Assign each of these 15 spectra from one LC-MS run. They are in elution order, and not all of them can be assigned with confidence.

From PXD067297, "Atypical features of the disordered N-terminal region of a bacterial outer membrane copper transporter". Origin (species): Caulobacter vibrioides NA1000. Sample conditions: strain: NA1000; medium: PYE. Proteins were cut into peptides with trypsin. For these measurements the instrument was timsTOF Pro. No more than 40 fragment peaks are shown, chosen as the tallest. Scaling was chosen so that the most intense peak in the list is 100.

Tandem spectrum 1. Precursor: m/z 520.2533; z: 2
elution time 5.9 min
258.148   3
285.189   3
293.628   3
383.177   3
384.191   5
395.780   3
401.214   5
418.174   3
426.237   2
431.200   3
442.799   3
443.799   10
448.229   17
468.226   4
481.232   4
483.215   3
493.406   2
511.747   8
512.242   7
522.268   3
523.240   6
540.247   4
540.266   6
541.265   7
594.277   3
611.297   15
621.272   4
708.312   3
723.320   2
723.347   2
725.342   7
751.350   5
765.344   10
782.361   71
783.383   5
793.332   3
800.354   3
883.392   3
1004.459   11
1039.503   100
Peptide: SGIGNANHNR
Posterior probability: 99%
PTMs: none
Interpreted peaks: 540.266 y4; 611.297 y5 +A; 725.342 y6 +N; 782.361 y7 +G; 448.229 y8(2+) +I; 258.148 b3 +SGI; 751.350 b8; 523.240 y4-NH3; 594.277 y5-NH3; 708.312 y6-NH3; 765.344 y7-NH3; 383.177 y7-NH3(2+); 468.226 y9-NH3(2+); 483.215 b6-NH3; 511.747 precursor-NH3(2+); 1039.503 precursor

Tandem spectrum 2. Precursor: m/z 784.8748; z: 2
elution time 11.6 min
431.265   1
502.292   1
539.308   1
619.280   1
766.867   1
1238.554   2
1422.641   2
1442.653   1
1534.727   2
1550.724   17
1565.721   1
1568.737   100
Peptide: ERPRPDYEAVGQK + an aluminium ion in place of three protons (+23.958 Da) (site open)
Posterior probability: 40%
Alternative assignments: something unlisted [60%]
Interpreted peaks: 431.265 y4; 502.292 y5 +A; 539.308 b4; 619.280 b10(2+); 1422.641 b12 +GQ

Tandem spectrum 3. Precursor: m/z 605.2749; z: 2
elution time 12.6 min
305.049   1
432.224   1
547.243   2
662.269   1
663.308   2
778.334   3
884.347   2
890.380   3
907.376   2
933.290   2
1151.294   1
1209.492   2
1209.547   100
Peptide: YRIDDDQ[Deamidated]AGR
Posterior probability: 90%
PTMs: deamidation on Q7
Interpreted peaks: 432.224 y4; 547.243 y5 +D; 662.269 y6 +D; 890.380 y8 +ID; 663.308 b5; 778.334 b6 +D; 907.376 b7 +Q[Deamidated]; 1209.547 precursor

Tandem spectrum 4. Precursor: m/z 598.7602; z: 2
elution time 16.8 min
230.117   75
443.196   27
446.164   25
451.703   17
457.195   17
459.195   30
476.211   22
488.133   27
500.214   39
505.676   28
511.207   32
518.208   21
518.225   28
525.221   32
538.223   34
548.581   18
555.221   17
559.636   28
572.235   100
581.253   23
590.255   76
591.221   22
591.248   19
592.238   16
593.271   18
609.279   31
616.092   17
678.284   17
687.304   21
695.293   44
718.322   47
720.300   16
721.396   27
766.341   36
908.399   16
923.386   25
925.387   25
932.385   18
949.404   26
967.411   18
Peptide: GGSASTFASNSPGG
Posterior probability: 60%
Alternative assignments: something unlisted [40%]
Interpreted peaks: 230.117 y3 +PGG; 518.225 y6 +SNS; 766.341 b9; 967.411 b11 +NS; 500.214 y6-H2O; 572.235 y7-NH3; 718.322 y8-H2O; 443.196 b6-H2O; 949.404 b11-H2O; 590.255 precursor-NH3(2+)

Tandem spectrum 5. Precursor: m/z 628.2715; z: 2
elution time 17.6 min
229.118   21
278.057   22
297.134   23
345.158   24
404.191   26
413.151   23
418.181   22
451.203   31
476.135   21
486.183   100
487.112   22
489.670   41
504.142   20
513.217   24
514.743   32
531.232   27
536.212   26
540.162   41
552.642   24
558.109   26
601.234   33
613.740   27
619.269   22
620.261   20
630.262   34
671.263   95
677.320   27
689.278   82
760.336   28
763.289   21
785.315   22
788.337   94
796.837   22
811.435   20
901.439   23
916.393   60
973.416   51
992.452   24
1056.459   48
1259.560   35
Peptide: TGDTEGGAVQGTY
Posterior probability: 70%
Alternative assignments: something unlisted [30%]
Interpreted peaks: 689.278 b8; 788.337 b9 +V; 916.393 b10 +Q; 973.416 b11 +G; 677.320 y7-H2O; 486.183 b5-H2O; 671.263 b8-H2O; 1056.459 b12-H2O; 619.269 precursor-H2O(2+)

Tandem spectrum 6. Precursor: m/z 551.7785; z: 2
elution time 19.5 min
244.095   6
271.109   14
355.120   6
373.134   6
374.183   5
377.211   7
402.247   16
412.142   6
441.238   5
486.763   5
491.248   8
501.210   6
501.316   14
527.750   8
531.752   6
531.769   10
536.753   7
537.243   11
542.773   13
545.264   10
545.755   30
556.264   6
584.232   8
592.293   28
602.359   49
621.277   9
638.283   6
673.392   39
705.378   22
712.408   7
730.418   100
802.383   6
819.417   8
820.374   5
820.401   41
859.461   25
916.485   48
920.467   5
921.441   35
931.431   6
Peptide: N[Deamidated]AGEGATVNIR
Posterior probability: 98%
PTMs: deamidation on N1
Interpreted peaks: 402.247 y3 +NIR; 501.316 y4 +V; 602.359 y5 +T; 673.392 y6 +A; 730.418 y7 +G; 859.461 y8 +E; 916.485 y9 +G; 244.095 b3 +N[Deamidated]AG; 373.134 b4 +E; 712.408 y7-H2O; 355.120 b4-H2O; 412.142 b5-H2O; 584.232 b7-H2O; 542.773 precursor-H2O(2+)

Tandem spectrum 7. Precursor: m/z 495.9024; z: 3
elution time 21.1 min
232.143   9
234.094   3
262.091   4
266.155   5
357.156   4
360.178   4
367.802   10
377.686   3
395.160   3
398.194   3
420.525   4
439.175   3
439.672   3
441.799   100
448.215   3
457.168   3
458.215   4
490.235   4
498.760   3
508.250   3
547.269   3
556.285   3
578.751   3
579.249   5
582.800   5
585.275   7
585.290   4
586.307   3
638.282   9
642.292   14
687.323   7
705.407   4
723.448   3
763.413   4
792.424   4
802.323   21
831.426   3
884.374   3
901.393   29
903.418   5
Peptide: PLTC[Carbamidomethyl]IVC[Carbamidomethyl]GHTDGR
Posterior probability: 99%
PTMs: carbamidomethylation on C4 and carbamidomethylation on C7
Interpreted peaks: 232.143 y2 +GR; 448.215 y4 +TD; 585.275 y5 +H; 642.292 y6 +G; 802.323 y7 +C[Carbamidomethyl]; 901.393 y8 +V; 638.282 y11(2+) +TC[Carbamidomethyl]I; 884.374 y8-NH3; 578.751 y10-H2O(2+); 579.249 y10-NH3(2+); 490.235 precursor-NH3(3+)

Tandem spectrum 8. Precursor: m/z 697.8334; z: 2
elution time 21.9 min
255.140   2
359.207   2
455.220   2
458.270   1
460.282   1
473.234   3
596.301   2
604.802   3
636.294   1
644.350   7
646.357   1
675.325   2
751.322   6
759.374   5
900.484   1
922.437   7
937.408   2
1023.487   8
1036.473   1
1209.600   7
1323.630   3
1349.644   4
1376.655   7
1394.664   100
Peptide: ADK[Carbamidomethyl]TYDWVSPR
Posterior probability: 75%
Alternative assignments: something unlisted [25%]
Interpreted peaks: 359.207 y3 +SPR; 458.270 y4 +V; 644.350 y5 +W; 759.374 y6 +D; 922.437 y7 +Y; 1023.487 y8 +T; 604.802 y9(2+) +K[Carbamidomethyl]; 1323.630 y10 +D; 473.234 b4; 636.294 b5 +Y; 751.322 b6 +D; 937.408 b7 +W; 1036.473 b8 +V; 255.140 y2-NH3; 455.220 b4-H2O; 1394.664 precursor

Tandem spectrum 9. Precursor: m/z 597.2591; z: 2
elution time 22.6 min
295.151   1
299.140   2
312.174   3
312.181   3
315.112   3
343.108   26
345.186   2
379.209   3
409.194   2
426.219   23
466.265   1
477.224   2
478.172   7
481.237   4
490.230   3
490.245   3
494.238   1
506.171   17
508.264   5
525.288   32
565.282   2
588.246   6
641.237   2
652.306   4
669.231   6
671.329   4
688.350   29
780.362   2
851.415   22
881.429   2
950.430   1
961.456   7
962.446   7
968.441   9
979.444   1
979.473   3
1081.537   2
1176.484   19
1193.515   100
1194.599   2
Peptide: unidentified

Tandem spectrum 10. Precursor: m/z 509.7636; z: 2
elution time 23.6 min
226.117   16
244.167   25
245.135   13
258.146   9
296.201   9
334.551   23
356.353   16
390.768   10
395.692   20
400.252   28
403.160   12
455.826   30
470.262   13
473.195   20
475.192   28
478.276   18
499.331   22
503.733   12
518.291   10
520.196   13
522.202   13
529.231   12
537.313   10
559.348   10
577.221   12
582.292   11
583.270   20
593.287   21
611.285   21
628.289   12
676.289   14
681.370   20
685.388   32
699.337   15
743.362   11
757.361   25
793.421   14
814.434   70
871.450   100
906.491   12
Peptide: FGQ[Deamidated]ADVGVPK
Posterior probability: 99%
PTMs: deamidation on Q3
Interpreted peaks: 244.167 y2 +PK; 400.252 y4 +GV; 499.331 y5 +V; 685.388 y7 +AD; 814.434 y8 +Q[Deamidated]; 871.450 y9 +G; 520.196 b5; 676.289 b7 +VG; 757.361 b8-H2O

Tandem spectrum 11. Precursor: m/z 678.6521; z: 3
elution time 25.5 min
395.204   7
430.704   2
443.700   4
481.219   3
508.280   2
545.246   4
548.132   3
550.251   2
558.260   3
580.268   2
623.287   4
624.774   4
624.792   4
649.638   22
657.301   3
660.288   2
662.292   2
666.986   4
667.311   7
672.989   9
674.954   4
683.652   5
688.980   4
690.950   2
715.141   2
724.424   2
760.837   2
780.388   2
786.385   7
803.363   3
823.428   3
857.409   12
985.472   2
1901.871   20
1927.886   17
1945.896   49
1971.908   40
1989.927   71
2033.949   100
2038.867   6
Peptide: LTRPEPETTQAYDLGYR + an aluminium ion in place of three protons (+23.958 Da) (site open)
Posterior probability: 40%
Alternative assignments: something unlisted [60%]
Interpreted peaks: 395.204 y3 +GYR; 508.280 y4 +L; 786.385 y6 +YD; 857.409 y7 +A; 985.472 y8 +Q; 624.792 b11(2+); 580.268 b10-H2O(2+); 672.989 precursor-NH3(3+); 2033.949 precursor

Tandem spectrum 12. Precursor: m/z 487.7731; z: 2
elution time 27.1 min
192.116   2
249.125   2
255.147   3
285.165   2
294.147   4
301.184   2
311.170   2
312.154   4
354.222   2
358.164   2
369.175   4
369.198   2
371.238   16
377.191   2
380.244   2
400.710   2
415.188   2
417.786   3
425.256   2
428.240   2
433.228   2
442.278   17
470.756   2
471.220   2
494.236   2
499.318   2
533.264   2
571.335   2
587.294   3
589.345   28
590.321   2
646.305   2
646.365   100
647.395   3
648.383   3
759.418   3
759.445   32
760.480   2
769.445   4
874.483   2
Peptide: TNIGFAPVR
Posterior probability: 99%
PTMs: none
Interpreted peaks: 371.238 y3 +PVR; 442.278 y4 +A; 589.345 y5 +F; 646.365 y6 +G; 759.445 y7 +I; 533.264 b5; 425.256 y4-NH3; 311.170 b3-H2O; 312.154 b3-NH3; 369.175 b4-NH3; 301.184 a3

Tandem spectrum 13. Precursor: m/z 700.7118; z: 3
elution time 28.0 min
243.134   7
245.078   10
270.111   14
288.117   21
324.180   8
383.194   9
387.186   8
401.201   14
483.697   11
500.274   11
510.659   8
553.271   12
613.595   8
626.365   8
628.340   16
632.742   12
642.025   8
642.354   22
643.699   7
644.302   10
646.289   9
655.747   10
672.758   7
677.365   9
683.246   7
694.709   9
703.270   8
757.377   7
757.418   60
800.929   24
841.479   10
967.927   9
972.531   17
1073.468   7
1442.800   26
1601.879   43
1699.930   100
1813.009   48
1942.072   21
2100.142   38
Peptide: ASEIVSASIKDSVK[Carbamidomethyl]PLNER
Posterior probability: 20%
Alternative assignments: ASEIVSASIK[Carbamidomethyl]DSVKPLNER [15%]; something unlisted [65%]
Interpreted peaks (first sequence): 628.340 y5; 1442.800 y12; 757.418 y13(2+) +A; 800.929 y14(2+) +S; 1699.930 y15 +V; 1813.009 y16 +I; 1942.072 y17 +E; 288.117 b3 +ASE; 401.201 b4 +I; 500.274 b5 +V; 270.111 b3-H2O; 383.194 b4-H2O; 694.709 precursor-H2O(3+); 243.134 internal EI

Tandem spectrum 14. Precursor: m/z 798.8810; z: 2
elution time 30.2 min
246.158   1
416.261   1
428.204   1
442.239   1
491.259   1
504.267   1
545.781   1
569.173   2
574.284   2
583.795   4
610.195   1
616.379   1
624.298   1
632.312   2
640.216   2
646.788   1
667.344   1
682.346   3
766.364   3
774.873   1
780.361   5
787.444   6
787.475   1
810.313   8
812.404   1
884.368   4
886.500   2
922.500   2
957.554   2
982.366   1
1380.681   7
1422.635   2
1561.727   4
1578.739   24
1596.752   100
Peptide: SEVDNAAVGNLSGIAR plus an aluminium ion in place of three protons (+23.958 Da), site not determined
Posterior probability: 90%
Interpreted peaks: 246.158 y2 +AR; 416.261 y4 +GI; 616.379 y6 +LS; 787.444 y8 +GN; 886.500 y9 +V; 957.554 y10 +A; 1380.681 y14; 569.173 b5; 640.216 b6 +A; 810.313 b8 +AV; 1422.635 b15; 632.312 y13-H2O(2+); 1596.752 precursor

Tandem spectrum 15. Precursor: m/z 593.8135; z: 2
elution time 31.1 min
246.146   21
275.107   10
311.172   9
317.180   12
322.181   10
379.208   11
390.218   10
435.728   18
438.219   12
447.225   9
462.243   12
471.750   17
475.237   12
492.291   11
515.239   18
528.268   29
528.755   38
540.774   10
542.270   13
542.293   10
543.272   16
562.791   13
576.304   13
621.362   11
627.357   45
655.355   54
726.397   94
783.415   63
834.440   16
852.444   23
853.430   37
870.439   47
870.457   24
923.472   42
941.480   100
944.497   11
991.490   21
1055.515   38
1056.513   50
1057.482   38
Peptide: YGLHAIAGSANI
Posterior probability: 99%
PTMs: none
Interpreted peaks: 246.146 y2 +NI; 317.180 y3 +A; 542.270 b5; 655.355 b6 +I; 726.397 b7 +A; 783.415 b8 +G; 870.439 b9 +S; 435.728 b9(2+); 941.480 b10 +A; 1055.515 b11 +N; 528.268 b11(2+); 515.239 y6-NH3; 627.357 y7-H2O; 852.444 b9-H2O; 923.472 b10-H2O; 462.243 b10-H2O(2+); 379.208 internal GLHA; 1056.513 b11 M+1